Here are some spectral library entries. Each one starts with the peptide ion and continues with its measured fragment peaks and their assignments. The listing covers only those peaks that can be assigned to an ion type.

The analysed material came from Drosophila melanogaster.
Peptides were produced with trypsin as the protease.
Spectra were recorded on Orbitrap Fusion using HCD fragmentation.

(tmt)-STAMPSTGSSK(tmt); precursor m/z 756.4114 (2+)
(230.1696,1.000) "intact tag"
(289.2070,0.064) "a1"
(317.2012,0.150) "b1"
(376.2752,0.658) "y1"
(390.2556,0.078) "a2"
(418.2497,0.265) "b2"
(461.2917,0.158) "a3"
(463.3083,0.088) "y2"
(471.2766,0.071) "b3-18"
(489.2866,0.670) "b3"
(550.3400,0.080) "y3"
(592.3316,0.177) "a4"
(607.3598,0.142) "y4"
(620.3268,0.517) "b4"
(708.4086,0.108) "y5"
(747.4053,0.037) "precursor-18(2+)"
(795.4399,0.095) "y6"
(804.4119,0.035) "b6"
(874.4832,0.060) "y7-18"
(892.4928,0.818) "y7"
(1023.5318,0.108) "y8"
(1049.5066,0.039) "b9"
(1094.5723,0.097) "y9"
(1195.6117,0.088) "y10"
Posterior probability: 99%

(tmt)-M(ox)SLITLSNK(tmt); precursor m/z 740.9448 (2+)
(230.1698,0.409) "intact tag"
(376.2754,0.106) "y1"
(377.2042,0.025) "b1"
(400.2390,0.097) "b2-64"
(490.3189,0.049) "y2"
(513.3230,0.140) "b3-64"
(577.3182,0.034) "b3"
(577.3527,0.166) "y3"
(626.4075,0.107) "b4-64"
(690.4330,0.090) "y4"
(708.9443,1.000) "precursor-64(2+)"
(727.4534,0.116) "b5-64"
(791.4830,0.194) "y5"
(840.5405,0.054) "b6-64"
(904.5646,0.089) "y6"
(927.5729,0.033) "b7-64"
(1017.6469,0.141) "y7"
(1104.6818,0.119) "y8"
Posterior probability: 99%